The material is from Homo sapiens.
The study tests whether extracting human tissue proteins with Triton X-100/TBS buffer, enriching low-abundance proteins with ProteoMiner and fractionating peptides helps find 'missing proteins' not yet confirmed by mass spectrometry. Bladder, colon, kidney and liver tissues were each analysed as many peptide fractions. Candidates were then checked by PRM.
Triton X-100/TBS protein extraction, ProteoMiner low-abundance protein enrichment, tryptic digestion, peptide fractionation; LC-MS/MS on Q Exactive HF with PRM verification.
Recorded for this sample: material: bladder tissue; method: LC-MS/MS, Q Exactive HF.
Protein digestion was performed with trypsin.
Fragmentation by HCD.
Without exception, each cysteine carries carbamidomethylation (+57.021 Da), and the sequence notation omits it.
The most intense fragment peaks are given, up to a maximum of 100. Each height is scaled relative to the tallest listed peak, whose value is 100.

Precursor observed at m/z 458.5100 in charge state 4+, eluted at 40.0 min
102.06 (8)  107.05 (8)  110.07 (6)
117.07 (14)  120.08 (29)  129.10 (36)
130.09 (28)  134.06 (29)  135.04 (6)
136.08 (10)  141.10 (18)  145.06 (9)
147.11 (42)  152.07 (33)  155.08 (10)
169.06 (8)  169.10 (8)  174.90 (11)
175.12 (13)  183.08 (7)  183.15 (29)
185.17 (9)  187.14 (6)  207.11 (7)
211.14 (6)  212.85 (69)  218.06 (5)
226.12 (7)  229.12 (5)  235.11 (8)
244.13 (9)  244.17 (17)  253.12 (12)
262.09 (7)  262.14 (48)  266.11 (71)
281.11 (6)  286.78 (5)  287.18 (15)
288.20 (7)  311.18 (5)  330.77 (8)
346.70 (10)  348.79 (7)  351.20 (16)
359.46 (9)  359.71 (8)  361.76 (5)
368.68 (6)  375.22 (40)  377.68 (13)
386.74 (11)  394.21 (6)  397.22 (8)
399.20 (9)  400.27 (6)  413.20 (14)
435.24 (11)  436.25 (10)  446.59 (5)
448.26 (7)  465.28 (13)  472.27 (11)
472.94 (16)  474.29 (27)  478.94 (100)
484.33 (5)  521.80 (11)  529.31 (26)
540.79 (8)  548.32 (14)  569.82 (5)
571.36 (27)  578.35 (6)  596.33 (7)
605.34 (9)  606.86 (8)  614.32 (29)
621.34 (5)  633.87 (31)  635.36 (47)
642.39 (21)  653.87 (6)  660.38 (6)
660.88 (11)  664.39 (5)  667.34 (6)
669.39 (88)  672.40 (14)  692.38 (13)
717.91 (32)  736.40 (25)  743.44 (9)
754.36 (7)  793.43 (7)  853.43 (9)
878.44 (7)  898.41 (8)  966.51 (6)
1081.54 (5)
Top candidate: EGPLPAARPAGATLERPK
Confidence: very strong
Modified residues: none | Mass error: -0.2 ppm | Backbone bonds with an ion: 9 of 17 | Organism: Homo sapiens | Measured neutral mass: 1830.011 Da | Order not fixed by the main ion series: E1-L4, A7-A12
Annotation: 478.94: y14^3; 669.39: y13^2; 266.11: b3-H2O; 147.11: y1; 129.10: y1-H2O; 717.91: y14^2; 633.87: y12^2; 130.09: y1-NH3; 529.31: y4; 642.39: y5; 244.17: y2; 660.88: y13-NH3^2; 743.44: y6; 169.06: b2-H2O; 102.06: a1; 226.12: internal PAG; 660.38: y13-H2O^2; 400.27: y3; 446.59: y13^3